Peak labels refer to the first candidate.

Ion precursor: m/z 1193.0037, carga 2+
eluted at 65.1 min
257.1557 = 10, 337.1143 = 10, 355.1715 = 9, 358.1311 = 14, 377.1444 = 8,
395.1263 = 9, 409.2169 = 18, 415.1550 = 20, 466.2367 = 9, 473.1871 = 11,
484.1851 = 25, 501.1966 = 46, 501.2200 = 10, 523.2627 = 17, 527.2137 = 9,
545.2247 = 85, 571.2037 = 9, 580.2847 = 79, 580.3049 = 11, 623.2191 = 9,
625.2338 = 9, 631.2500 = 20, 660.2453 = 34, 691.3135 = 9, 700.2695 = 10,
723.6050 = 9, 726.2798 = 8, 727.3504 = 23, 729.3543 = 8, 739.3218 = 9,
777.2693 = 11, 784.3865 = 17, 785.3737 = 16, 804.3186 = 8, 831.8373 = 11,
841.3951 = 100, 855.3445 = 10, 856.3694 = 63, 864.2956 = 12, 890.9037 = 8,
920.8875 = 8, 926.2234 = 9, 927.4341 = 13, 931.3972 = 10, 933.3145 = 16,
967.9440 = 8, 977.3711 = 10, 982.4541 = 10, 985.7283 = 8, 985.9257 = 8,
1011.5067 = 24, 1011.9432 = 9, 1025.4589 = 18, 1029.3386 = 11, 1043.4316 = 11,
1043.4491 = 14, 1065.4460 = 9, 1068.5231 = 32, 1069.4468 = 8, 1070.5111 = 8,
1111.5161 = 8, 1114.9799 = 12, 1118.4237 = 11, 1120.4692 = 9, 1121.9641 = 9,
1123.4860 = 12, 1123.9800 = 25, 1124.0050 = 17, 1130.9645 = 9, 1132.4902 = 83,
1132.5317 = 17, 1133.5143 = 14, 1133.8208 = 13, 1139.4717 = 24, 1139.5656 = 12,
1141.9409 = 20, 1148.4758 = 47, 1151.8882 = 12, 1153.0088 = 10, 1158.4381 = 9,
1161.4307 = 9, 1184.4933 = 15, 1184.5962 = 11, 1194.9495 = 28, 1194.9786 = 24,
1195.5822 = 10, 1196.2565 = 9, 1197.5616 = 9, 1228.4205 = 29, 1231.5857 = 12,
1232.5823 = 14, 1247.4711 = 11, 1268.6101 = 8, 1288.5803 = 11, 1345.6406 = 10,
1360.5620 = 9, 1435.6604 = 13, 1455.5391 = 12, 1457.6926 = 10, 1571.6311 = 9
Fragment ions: 501.1966 -> b_5+; 527.2137 -> y_5-H2O+; 545.2247 -> y_5+; 660.2453 -> y_6+; 855.3445 -> b_8+; 856.3694 -> y_8+; 1025.4589 -> b_10+; 1118.4237 -> y_10+; 1184.4933 -> precursor-NH3++; 1247.4711 -> y_11+; 1360.5620 -> y_12+
Best match: NEEGAPQEGILEDM(ox)PVDPDNEA [90%]
Monoisotopic mass: 2383.9962 Da
Share of listed intensity explained: 18%
Bonds covered: 8 of 21
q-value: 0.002
Protein match: Alpha-synuclein (SNCA, P37840)
Position in protein: 103-124
Measured neutral mass: 2383.993 Da
Cleavage: one end was not made by the enzyme

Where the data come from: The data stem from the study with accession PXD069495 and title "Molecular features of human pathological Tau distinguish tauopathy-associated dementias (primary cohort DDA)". Taxon: Homo sapiens. The sample: material: cerebral cortex; clinical group: chronic traumatic encephalopathy; extract: sarkosyl-insoluble fraction. Digestion of the proteins employed trypsin. Which instrument? timsTOF Pro.